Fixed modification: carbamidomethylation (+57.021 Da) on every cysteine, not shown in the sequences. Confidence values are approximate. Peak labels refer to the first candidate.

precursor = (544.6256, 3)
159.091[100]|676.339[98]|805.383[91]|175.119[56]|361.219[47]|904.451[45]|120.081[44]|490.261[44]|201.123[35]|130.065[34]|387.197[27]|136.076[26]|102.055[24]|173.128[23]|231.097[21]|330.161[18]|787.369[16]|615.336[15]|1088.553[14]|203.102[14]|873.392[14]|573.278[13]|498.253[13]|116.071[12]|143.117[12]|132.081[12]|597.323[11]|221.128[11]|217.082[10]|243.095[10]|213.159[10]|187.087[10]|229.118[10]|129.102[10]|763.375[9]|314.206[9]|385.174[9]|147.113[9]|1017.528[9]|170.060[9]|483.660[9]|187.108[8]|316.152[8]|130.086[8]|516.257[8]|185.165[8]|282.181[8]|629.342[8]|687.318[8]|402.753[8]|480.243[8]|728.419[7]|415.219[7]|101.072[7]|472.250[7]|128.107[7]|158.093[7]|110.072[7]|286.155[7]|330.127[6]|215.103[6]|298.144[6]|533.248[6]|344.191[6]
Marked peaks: [(159.091, "immonium W"), (676.339, "y5"), (805.383, "y6"), (175.119, "y1"), (361.219, "y3"), (904.451, "y7"), (490.261, "y4"), (201.123, "b2"), (102.055, "immonium E"), (173.128, "a2"), (330.161, "y5-NH3 2+"), (787.369, "y6-H2O"), (615.336, "b6"), (597.323, "b6-H2O"), (217.082, "int TD"), (213.159, "int LV"), (229.118, "int VE"), (314.206, "int SLL"), (1017.528, "y8"), (187.108, "int VS"), (316.152, "b3"), (185.165, "int LV-CO"), (728.419, "b7"), (415.219, "b4"), (472.250, "y4-H2O"), (158.093, "y1-NH3"), (215.103, "int DV"), (344.191, "y3-NH3")]
Shortlist:
#1 VTDVSLLVEWESVR (very high)
Modifications: none; Intensity explained: 62%; Bond coverage: 10 of 13; Protein's organism: Danio rerio; Precursor neutral mass: 1630.855 Da; Residues the ladder does not order: V1-T2, S5-L6, S12-V13

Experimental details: The sample was sourced from Danio rerio. The sample: material: larval heads. Peptides were produced with trypsin as the protease. Mass spectrometer used: Q Exactive. The peak lists were processed by MaxQuant, which moves fragments of known charge to their 1+ m/z.